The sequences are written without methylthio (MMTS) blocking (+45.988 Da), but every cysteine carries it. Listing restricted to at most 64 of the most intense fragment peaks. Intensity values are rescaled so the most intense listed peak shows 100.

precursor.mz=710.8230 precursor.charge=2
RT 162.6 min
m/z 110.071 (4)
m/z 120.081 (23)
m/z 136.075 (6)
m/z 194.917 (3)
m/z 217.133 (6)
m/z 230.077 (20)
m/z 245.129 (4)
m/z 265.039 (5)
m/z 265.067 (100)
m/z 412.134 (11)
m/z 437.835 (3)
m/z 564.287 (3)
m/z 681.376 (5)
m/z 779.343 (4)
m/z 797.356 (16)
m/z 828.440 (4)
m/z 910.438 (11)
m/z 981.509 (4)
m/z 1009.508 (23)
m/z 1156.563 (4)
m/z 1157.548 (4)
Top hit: DNVPFHSLVFPC [very likely]
Molecular formula: C65H93N15O17S2
Cleavages seen: 5 of 11
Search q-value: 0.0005
Species: Homo sapiens
Neutral mass: 1419.631 Da
Termini: one end was not made by the enzyme
Residues the ladder does not order: D1-N2, V3-S7, P11-C12
Fragment ions:
immonium H: 110.071
immonium F: 120.081
int. PF-CO: 217.133
b2: 230.077
int. PF: 245.129
y2: 265.067
y3: 412.134
b7-H2O: 779.343
b7: 797.356
b8: 910.438
a9: 981.509
b9: 1009.508

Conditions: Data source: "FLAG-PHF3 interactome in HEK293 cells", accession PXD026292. The sample under study is from Homo sapiens. Sample details: strain: HEK293T; material: cells (anti-FLAG immunoprecipitate); treatment: empty vector control; time: 48 h after transfection; extract: glycine eluate, trypsin digest. The proteins were cleaved with trypsin. How were the spectra acquired? On Q Exactive, using HCD.